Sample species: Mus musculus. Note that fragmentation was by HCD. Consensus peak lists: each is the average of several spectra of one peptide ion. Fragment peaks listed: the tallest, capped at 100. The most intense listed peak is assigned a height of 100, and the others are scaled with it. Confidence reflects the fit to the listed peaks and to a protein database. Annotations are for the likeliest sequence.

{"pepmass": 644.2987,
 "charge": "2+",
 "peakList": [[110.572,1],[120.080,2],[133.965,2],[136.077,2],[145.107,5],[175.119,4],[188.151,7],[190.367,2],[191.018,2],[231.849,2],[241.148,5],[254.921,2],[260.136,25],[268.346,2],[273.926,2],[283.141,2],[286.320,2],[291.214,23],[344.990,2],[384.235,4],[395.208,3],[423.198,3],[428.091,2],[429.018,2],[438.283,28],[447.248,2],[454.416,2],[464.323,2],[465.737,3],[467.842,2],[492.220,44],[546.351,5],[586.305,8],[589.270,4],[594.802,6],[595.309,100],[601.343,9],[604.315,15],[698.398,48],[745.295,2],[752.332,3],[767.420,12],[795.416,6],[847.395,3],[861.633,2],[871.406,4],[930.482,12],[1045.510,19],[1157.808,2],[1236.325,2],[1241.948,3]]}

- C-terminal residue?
  K, that is, lysine.

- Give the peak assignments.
  291.214 → y1
438.283 → y2
601.343 → y3
698.398 → y4
260.136 → b1
423.198 → b2
767.420 → y5-H3PO4
930.482 → y6-H3PO4
492.220 → b3-H3PO4
589.270 → b4-H3PO4
752.332 → b5-H3PO4
395.208 → a2
595.309 → prec-H3PO4 2+
120.080 → imm. F
136.077 → imm. Y
145.107 → whole tag

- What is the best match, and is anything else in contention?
  1) [+144.1021]-DYS[+79.9663]PYFK[+144.1021] - 0.99

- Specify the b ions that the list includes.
  b1 and b2.

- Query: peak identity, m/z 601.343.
  Assignment for m/z 601.343: y3, i.e. the last 3 residues (YFK), charge 1+.

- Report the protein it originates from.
  Keratin, type I cytoskeletal 14 (Krt14, Q61781), residues 167 to 173 (not unique: other genes encoding it, 2).